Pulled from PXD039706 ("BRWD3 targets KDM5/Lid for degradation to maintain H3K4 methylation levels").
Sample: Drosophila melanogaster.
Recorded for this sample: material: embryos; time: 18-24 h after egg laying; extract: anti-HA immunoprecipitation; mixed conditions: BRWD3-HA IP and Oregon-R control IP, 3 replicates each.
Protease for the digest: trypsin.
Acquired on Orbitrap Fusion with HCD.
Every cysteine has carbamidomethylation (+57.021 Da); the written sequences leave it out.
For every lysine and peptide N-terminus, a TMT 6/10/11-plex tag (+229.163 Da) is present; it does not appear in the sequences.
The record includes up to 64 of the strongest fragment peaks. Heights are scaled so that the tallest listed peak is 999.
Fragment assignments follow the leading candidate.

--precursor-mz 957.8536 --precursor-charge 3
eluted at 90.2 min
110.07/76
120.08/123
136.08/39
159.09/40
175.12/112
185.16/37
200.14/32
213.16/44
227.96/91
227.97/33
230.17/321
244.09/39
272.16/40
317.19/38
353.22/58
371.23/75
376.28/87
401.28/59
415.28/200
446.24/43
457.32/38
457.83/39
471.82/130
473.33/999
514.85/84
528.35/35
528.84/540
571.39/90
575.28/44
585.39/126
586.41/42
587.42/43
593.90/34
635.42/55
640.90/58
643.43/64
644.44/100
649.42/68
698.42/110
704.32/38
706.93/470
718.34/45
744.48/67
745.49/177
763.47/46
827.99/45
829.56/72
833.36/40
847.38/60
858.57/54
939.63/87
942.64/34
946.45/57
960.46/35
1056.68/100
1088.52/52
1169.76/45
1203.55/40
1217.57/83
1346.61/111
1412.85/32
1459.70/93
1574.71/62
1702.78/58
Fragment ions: 175.12 y1 +R | 317.19 y3 +AA | 446.24 y4 +E | 575.28 y5 +E | 718.34 y6 +E(me) | 847.38 y7 +E | 960.46 y8 +L | 1088.52 y9 +Q | 1217.57 y10 +E | 1346.61 y11 +E | 1459.70 y12 +L | 1574.71 y13 +D | 1702.78 y14 +Q | 587.42 b1 +K | 829.56 b3 +LE | 415.28 b3 2+ | 942.64 b4 +L | 471.82 b4 2+ | 1056.68 b5 +N | 528.84 b5 2+ | 1169.76 b6 +I | 585.39 b6 2+ | 649.42 b7 2+ +Q | 1412.85 b8 +D | 706.93 b8 2+ | 763.47 b9 2+ +L | 827.99 b10 2+ +E | 640.90 b7-NH3 2+ | 698.42 b8-NH3 2+ | 244.09 internal QD | 230.17 cleaved tag
Match: KLELNIQDLEEQLEE(me)EEAAR - 50% / KLELNIQDLEEQLE(me)EEEAAR - 35%
Precursor neutral mass: 2870.539 Da